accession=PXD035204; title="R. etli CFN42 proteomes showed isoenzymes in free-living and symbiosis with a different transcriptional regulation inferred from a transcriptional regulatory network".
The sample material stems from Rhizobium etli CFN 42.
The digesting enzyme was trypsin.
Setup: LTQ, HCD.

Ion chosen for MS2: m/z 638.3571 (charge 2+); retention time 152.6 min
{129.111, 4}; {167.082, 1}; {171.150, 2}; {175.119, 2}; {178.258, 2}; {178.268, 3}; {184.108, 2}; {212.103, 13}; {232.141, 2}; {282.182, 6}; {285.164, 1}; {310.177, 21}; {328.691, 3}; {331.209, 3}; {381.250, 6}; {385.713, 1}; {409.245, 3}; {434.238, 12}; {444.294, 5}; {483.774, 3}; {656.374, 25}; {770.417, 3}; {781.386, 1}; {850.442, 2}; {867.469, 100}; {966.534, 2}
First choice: (pyro)-QVVVPNPDIVGR
Confidence in the match: almost certain, 99%
Mods: cyclisation to pyroglutamate on the N-terminus
Monoisotopic mass: 1274.6983 Da
Intensity explained: 94%
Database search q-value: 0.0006
Protein: ATP-dependent zinc metalloprotease FtsH (ftsH, Q2K4M2)
Protein's organism: Rhizobium etli
Neutral mass: 1274.700 Da
Ions assigned: y1 (175.119), internal-PN-CO (184.108), internal-PN (212.103), y2 (232.141), a3 (282.182), b3 (310.177), y6^2 (328.691), y3 (331.209), a4 (381.250), y7^2 (385.713), b4 (409.245), y8^2 (434.238), y4 (444.294), y9^2 (483.774), y6 (656.374), y7 (770.417), y8-NH3 (850.442), y8 (867.469), y9 (966.534)